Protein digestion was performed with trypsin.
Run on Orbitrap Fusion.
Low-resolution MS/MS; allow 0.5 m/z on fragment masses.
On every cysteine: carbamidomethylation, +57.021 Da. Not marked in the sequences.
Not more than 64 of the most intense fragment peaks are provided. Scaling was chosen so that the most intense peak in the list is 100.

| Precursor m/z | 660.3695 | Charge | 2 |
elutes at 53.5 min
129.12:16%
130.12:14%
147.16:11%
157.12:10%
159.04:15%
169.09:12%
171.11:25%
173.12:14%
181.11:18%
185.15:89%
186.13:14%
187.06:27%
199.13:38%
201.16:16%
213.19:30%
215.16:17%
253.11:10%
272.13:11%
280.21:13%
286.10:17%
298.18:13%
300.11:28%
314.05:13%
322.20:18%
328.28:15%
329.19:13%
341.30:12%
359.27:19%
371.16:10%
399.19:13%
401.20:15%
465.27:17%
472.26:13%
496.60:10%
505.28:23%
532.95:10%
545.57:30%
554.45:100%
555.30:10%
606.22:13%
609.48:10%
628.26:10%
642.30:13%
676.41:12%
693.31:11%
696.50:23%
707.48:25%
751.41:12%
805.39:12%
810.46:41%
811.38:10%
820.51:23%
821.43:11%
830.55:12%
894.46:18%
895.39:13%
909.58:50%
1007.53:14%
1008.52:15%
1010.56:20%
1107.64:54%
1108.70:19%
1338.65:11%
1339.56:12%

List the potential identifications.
{"IVPTVNSSTVFR": 0.99}

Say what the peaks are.
322.20 y2 | 609.48 y5 | 696.50 y6 | 810.46 y7 | 909.58 y8 | 1010.56 y9 | 1107.64 y10 | 554.45 y10(2+) | 213.19 b2 | 157.12 y1-H2O | 505.28 y4-NH3 | 185.15 a2 | 811.38 y7 iso1 | 1108.70 y10 iso1